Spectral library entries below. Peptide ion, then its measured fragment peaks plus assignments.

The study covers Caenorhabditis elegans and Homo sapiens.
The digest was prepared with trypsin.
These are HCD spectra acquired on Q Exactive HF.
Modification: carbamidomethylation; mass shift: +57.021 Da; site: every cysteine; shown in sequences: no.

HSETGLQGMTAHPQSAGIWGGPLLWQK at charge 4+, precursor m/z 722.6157
199.180,8.04%
200.139,6.82%
201.124,17.81%
211.144,13.32% PL internal
212.103,12.77% GGP internal
213.160,7.14%
215.139,64.60%
217.137,12.59%
223.108,26.73%
225.098,42.65% b2
226.120,17.68% PQ internal
240.134,7.90%
242.149,19.71% LQ internal
243.134,100.00%
244.166,13.73%
245.134,8.59%
251.104,6.81%
257.161,15.59% y2-H2O
258.145,23.52% y2-NH3
268.166,8.50% GPL internal
275.172,18.59% y2
294.146,25.81%
295.143,9.35%
297.193,10.85%
300.170,7.32% IW internal
313.151,13.64% b6^2+
315.145,13.57% WQ internal
322.138,8.04%
324.226,7.94% PLL internal
325.188,11.35% GGPL internal
326.174,6.81%
354.142,12.43% b3
356.219,31.54%
366.131,10.29%
375.226,8.78%
392.740,26.46% y6^2+
410.277,8.59%
437.173,6.68% b4-H2O
438.270,14.90%
441.207,13.67% PQSAG internal
461.250,49.85% y3
490.254,13.70%
512.209,14.56% b5
526.296,13.81%
561.288,10.55%
562.285,10.16%
574.338,30.35% y4
596.351,8.04%
597.300,9.66% a6
624.348,14.71%
625.286,18.68% b6
658.353,12.34%
676.387,7.70%
687.417,11.83% y5
692.331,15.10%
693.322,9.04%
738.341,12.51% b14^2+
747.420,12.72%
750.345,9.14%
753.355,15.59% b7
772.854,8.66% b15-H2O^2+
781.856,10.71% b15^2+
784.472,30.64% y6
793.384,21.45%
794.379,27.66%
808.369,8.47% b16-H2O^2+
808.868,9.51% b16-NH3^2+
810.369,12.17% b8
817.367,17.71% b16^2+
836.877,29.03% b17-H2O^2+
841.503,25.37% y7
845.884,91.36% b17^2+
860.502,13.72%
888.427,26.64%
898.518,61.23% y8
902.431,33.91% b18^2+
916.454,7.81%
938.427,10.98%
941.425,7.70% b9
956.440,26.49%
957.444,49.49%
985.504,9.44%
1000.488,7.31%
1007.572,11.52%
1024.472,10.25%
1052.489,14.26% b21^2+
1084.595,25.15% y9
1085.584,13.17%
1087.481,8.90%
1088.487,34.33%
1096.501,7.95%
1113.488,15.56% b11
1122.577,13.94%
1170.541,11.15%
1193.629,7.02%
1201.573,43.75%
1222.566,11.04% a12
1250.556,34.42% b12
1283.627,6.92%
1330.601,7.41% b13-NH3
Est. probability: 0.99

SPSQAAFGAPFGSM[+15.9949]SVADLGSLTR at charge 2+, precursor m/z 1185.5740
175.119,11.04% y1
185.092,16.11% b2
200.103,6.54% QA internal
202.119,5.65%
216.098,8.53% SQ internal
217.133,3.74%
254.114,9.45% b3-H2O
259.140,3.59% y2-NH3
269.125,3.91% SQA-H2O internal
271.140,9.98% QAA internal
272.123,5.92% b3
276.134,3.59% AFG internal
276.166,5.73% y2
287.135,8.99% SQA internal
289.151,9.95%
295.140,14.64% PSQ-H2O internal
303.214,4.25%
313.151,29.69% PSQ internal
330.178,4.28%
340.160,3.62%
358.172,5.47% SQAA internal
365.143,3.09%
373.187,3.54% FGAP internal
382.172,13.11% b4-H2O
384.189,19.15% PSQA internal
389.250,4.29% y3
400.182,19.06% b4
401.178,4.35%
408.187,3.80%
418.217,3.36%
426.198,8.77%
436.182,10.27%
437.221,3.32%
438.199,3.95%
443.225,8.27% a5
453.209,9.56% b5-H2O
454.195,7.77% b5-NH3
455.226,13.38% PSQAA internal
458.202,3.71%
471.219,25.17% b5
476.285,4.72% y4
487.230,3.81%
497.236,12.41%
505.240,4.59%
507.220,6.23%
514.263,9.41% a6
524.247,17.29% b6-H2O
525.237,7.82%
533.305,17.77% y5
542.258,21.92% b6
568.270,5.46%
573.267,4.05%
602.292,6.65% PSQAAF internal
644.304,5.50%
646.389,67.09% y6
661.332,5.53% a7
670.315,3.14%
671.315,7.25% b7-H2O
672.305,4.49% b7-NH3
689.325,7.12% b7
728.339,7.67% b8-H2O
730.351,4.78%
745.390,4.39% y15-CH4SO^2+
746.347,8.14% b8
761.415,10.79% y7
772.369,5.59%
777.386,13.62% y15^2+
782.350,3.55%
789.392,4.61% a9
799.373,10.36% b9-H2O
817.385,12.63% b9
832.453,17.36% y8
908.387,3.38%
931.526,5.84% y9
1018.552,10.61% y10
1101.588,4.19% y11-CH4SO
1165.578,3.20% y11
1188.624,5.09% y12-CH4SO
1245.646,12.77% y13-CH4SO
1252.628,3.77% y12
1309.641,10.97% y13
1392.713,3.93% y14-CH4SO
1456.708,3.43% y14
1471.756,4.60%
1472.752,4.71%
1489.766,100.00% y15-CH4SO
1491.737,7.54%
1535.751,5.50% y15-H2O
1553.765,65.67% y15
1560.801,12.26% y16-CH4SO
1617.823,40.99% y17-CH4SO
1624.805,9.25% y16
1681.821,29.22% y17
1764.895,27.08% y18-CH4SO
1828.895,15.23% y18
1835.937,16.31% y19-CH4SO
1899.943,9.23% y19
1906.977,7.77% y20-CH4SO
1907.954,6.59%
1970.964,4.53% y20
Est. probability: 0.99

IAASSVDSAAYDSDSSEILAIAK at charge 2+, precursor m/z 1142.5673
157.134,25.10% a2
159.077,21.19% AS internal
169.134,9.97%
175.119,37.45%
183.115,9.80%
185.129,91.80% b2
187.108,14.95% SV internal
200.139,21.48% y2-H2O
201.123,22.95% y2-NH3
204.087,15.94%
211.145,22.06%
212.103,20.96% AAS-H2O internal
213.086,13.59%
215.139,18.27%
216.097,12.13%
218.150,51.07% y2
223.107,13.70%
228.099,28.08% ASS-H2O internal
228.134,16.09%
230.114,25.39% AAS internal
244.166,12.88%
246.107,10.66% ASS internal
254.151,15.38%
256.132,16.65%
256.166,51.27% b3
282.180,11.15%
298.176,13.04%
299.135,26.27%
300.159,10.14%
302.136,16.17% SVD internal
302.701,18.30%
312.048,14.25%
317.145,11.71% AASS internal
321.262,10.26%
325.187,34.06% b4-H2O
327.166,19.71%
331.233,31.08% y3
341.183,24.19%
343.198,32.67% b4
345.140,21.95% DSAA internal
366.131,20.39% YDS internal
384.226,15.84%
389.170,26.05%
398.205,39.77%
400.515,10.72%
402.272,57.52% y4
412.219,42.43% b5-H2O
416.215,24.67%
424.257,18.13%
430.229,19.07% b5
442.192,12.94%
460.204,11.76%
477.237,14.32%
508.207,12.33%
511.215,18.64%
511.290,20.46% b6-H2O
513.230,19.87%
515.355,71.53% y5
531.242,23.68%
582.250,19.75%
584.242,11.45%
600.262,24.12%
618.269,20.89%
626.313,11.95% b7-H2O
628.438,26.29% y6
644.327,17.40% b7
671.305,12.96%
689.308,15.17%
742.336,12.01%
774.374,11.50%
803.384,18.92%
818.244,15.56%
849.384,12.54%
873.383,12.41%
897.352,16.25%
918.410,34.96%
931.546,35.47% y9
1039.425,17.33%
1064.477,12.23%
1069.490,15.03%
1081.472,22.88%
1133.600,57.28% y11
1152.501,13.61%
1231.563,14.01%
1248.633,86.72% y12
1411.692,100.00% y13
1443.733,23.91%
1482.729,89.84% y14
1553.751,48.54%
1640.782,37.11%
1755.827,59.57% y17
1756.789,28.49%
1854.898,18.38% y18
1942.858,15.56%
Est. probability: 0.99

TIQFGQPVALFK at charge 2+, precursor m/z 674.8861
101.071,36.16% immonium Q
102.055,2.72%
110.072,8.36%
120.072,1.37%
120.081,27.95% immonium F
129.066,2.21%
129.102,11.02% y1-H2O
130.087,8.34% y1-NH3
131.118,1.90%
136.076,9.69%
142.122,3.34%
143.082,2.54%
143.118,4.23% VA-CO internal
147.113,16.37% y1
157.097,1.49%
157.134,2.29% AL-CO internal
158.093,1.66% GQ-CO internal
159.092,2.44%
159.113,1.44%
169.134,8.99%
171.077,7.29%
171.113,1.49% VA internal
173.129,1.81%
175.120,5.40%
183.113,1.47%
183.149,2.46%
185.092,1.93%
185.129,2.66% AL internal
186.088,9.84% GQ internal
187.144,100.00% a2
197.129,7.97% b2-H2O
199.180,3.12%
201.124,2.83%
211.144,1.84%
213.160,1.46%
214.118,1.54%
214.156,2.44% IQ-CO internal
215.139,21.48% b2
227.175,1.66%
230.130,3.74%
231.114,8.80%
233.165,4.20% LF-CO internal
242.116,3.56%
242.150,5.29% IQ internal
248.139,9.14% QF-CO internal
254.152,1.67%
258.124,2.48%
259.109,6.40%
261.160,2.51% LF internal
268.166,18.71% PVA internal
270.143,4.46%
276.135,5.49% QF internal
276.171,2.39% y2-H2O
280.166,1.53%
283.142,1.38% GQP internal
288.135,1.53%
294.181,17.25% y2
301.131,2.47%
308.161,1.63%
316.129,2.25%
325.188,2.61% b3-H2O
333.155,14.03% QFG internal
337.716,2.36% y6^2+
343.197,11.97% b3
350.183,1.53%
353.256,6.62%
379.201,2.01%
381.250,9.61% PVAL internal
396.227,1.59% QPVA internal
407.265,9.33% y3
416.193,1.99%
433.209,1.96%
443.202,4.70%
444.188,5.43%
453.247,3.08%
461.219,2.57%
478.302,12.72% y4
500.327,2.76%
528.320,4.22% PVALF internal
540.314,1.36%
558.815,9.27%
565.239,1.52%
565.744,1.56%
566.331,2.86%
577.376,1.61% y5
600.315,3.05%
605.256,2.07%
612.302,1.66%
640.307,3.27%
710.361,2.66%
711.347,2.74%
713.399,3.47%
785.461,2.60% y7-NH3
823.453,2.88%
842.475,1.43% y8-NH3
859.502,14.78% y8
1006.573,12.56% y9
1116.617,1.62%
1117.607,4.44% y10-NH3
1134.632,3.93% y10
Est. probability: 0.99

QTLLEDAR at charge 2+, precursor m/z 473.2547
70.066,15.97%
72.082,36.18%
74.061,5.66% immonium T
84.045,8.33% immonium E-H2O
84.081,14.39%
86.097,100.00% immonium L/I
87.056,2.40%
100.076,2.16%
101.071,12.00% a1
102.055,7.44% immonium E
110.072,8.26%
112.087,2.44% immonium R-NH3
115.087,2.57%
119.082,2.25%
120.081,15.03%
128.071,2.25%
129.066,10.10%
129.102,21.84%
130.087,13.26%
131.082,2.39%
136.062,3.93%
136.076,7.37%
140.071,4.49%
141.066,3.01%
141.102,2.19%
143.082,2.76%
143.118,3.43%
147.113,23.49%
152.070,2.16%
155.082,7.67%
157.097,3.35%
157.134,8.10%
158.092,4.39% y1-NH3
159.077,5.72%
167.081,2.99%
169.061,3.19%
169.097,2.92%
169.134,3.02%
171.113,2.93%
173.093,2.41%
173.128,8.59%
175.119,15.44% y1
184.109,7.66%
185.093,7.66%
185.129,4.32%
185.165,40.87%
186.086,4.18%
187.071,4.04%
187.107,2.51%
187.144,3.11%
194.092,3.62%
195.076,2.51%
197.128,4.22%
199.181,2.95%
200.103,8.93%
201.124,5.44%
202.105,5.86%
212.103,9.21% b2-H2O
213.033,22.45%
213.087,5.00% b2-NH3
213.160,9.97%
215.139,3.23%
218.150,9.53%
219.149,3.57%
226.118,2.36%
229.635,3.68%
230.113,5.52% b2
243.136,3.11%
246.156,37.35% y2
246.182,8.38%
259.130,2.24%
260.196,2.85%
261.159,2.01%
267.115,5.47%
271.140,2.53%
274.104,6.14%
280.165,2.40%
285.192,2.95%
308.161,2.31%
316.096,2.75%
325.188,3.09% b3-H2O
329.183,3.81%
347.192,2.96%
361.176,4.76%
369.178,2.65%
374.103,3.38%
387.185,2.70%
455.241,3.05%
458.260,3.48%
464.252,4.57% precursor-H2O^2+
490.227,9.91% y4
533.291,2.23%
547.312,5.72%
561.271,4.44%
603.312,11.68% y5
632.307,4.25%
662.338,2.93%
682.340,2.40% b6-H2O
716.397,8.74% y6
733.376,16.06%
Est. probability: 0.99

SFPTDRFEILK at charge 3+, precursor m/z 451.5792
102.055,4.87% immonium E
110.072,12.43%
116.071,2.15%
118.087,5.49%
120.081,70.02% immonium F
123.117,2.78%
124.087,4.76%
124.112,6.62%
129.102,25.66% y1-H2O
130.087,22.33% y1-NH3
136.076,17.85%
143.118,4.96%
144.081,4.04%
144.102,3.31%
147.113,34.77% y1
157.134,3.99%
159.092,2.08%
162.091,13.27%
171.113,5.62%
173.129,21.13%
175.119,9.03%
180.063,9.30%
183.113,4.52%
183.149,2.77%
185.128,3.61%
185.165,4.39%
187.071,2.24%
187.109,2.04%
197.090,2.79%
197.129,2.55%
199.108,2.05%
199.181,2.64%
201.124,18.52%
202.108,6.68%
207.113,100.00% a2
209.104,10.60%
210.059,3.38%
211.143,2.01%
213.160,2.05%
215.139,2.55%
217.134,3.07%
229.118,7.96%
233.165,3.22%
235.107,7.97% b2
242.185,2.34% y2-H2O
243.095,4.51%
244.166,17.96%
246.182,3.49%
249.124,2.48%
259.181,3.13%
260.197,13.49% y2
263.112,2.19%
267.151,2.83%
281.124,3.26%
283.144,2.94%
287.174,2.33%
288.204,3.04%
300.155,2.06%
311.137,2.44%
334.727,4.43%
338.146,8.12%
359.681,3.85%
361.185,3.07%
366.142,4.64%
373.280,2.31% y3
373.544,5.46% y9^3+
373.677,11.23%
394.209,3.91%
416.218,2.57%
423.235,5.38%
425.773,2.63%
426.278,3.19%
430.219,5.76%
439.615,3.01%
470.239,2.28% PTDR internal
474.268,3.01%
489.279,8.32%
511.287,5.37% y8^2+
559.815,15.94% y9^2+
561.356,2.42%
576.369,3.64%
576.874,6.12%
602.367,7.09%
649.296,2.92%
674.452,6.27%
690.345,2.93%
700.381,2.53%
701.389,4.80%
715.452,2.24%
718.351,3.20%
746.348,22.71% PTDRFE internal
762.379,2.43%
789.480,2.27%
803.486,4.68%
814.392,2.15%
831.433,2.25%
859.430,13.78%
944.516,5.52%
972.525,6.71%
1021.579,2.22%
Est. probability: 0.98